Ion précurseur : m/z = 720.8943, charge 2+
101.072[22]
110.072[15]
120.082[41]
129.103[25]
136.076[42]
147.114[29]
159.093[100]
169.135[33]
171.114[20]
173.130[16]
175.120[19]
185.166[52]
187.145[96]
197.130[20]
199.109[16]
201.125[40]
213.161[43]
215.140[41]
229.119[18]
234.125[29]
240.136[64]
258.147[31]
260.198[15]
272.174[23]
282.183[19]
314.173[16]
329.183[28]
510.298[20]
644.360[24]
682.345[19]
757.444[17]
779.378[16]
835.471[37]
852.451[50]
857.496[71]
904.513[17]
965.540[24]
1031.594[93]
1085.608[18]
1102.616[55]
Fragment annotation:
- 147.114: y1 +K
- 260.198: y2 +L
- 510.298: y4 +YS
- 682.345: y6 +GD
- 852.451: y8 +GL
- 965.540: y9 +L
- 215.140: b2 +TL
- 329.183: b3 +N
- 129.103: y1-H2O
- 197.130: b2-H2O
- 187.145: a2
- 120.082: imm F
- 136.076: imm Y
Best hit: TLNFLGLGDYSLK
Reliability: 99%
Mods: none | Elemental formula: C67H105N15O20 | Monoisotopic mass: 1439.7660 Da | Error: +5.6 ppm | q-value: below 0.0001 | Source protein: Pom152p (POM152, A0A1D8PG44) | Species: Candida albicans | Measured neutral mass: 1439.774 Da

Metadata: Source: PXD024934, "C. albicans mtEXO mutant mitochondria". The sample was prepared from Candida albicans. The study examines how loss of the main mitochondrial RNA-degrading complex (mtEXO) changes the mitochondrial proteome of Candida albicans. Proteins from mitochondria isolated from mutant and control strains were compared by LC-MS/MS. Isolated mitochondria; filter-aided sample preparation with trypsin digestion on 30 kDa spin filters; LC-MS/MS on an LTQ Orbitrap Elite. Experimental condition: material: isolated mitochondria; extract: FASP trypsin digest. Protease used: trypsin. Instrument: LTQ Orbitrap Elite; fragmentation: HCD.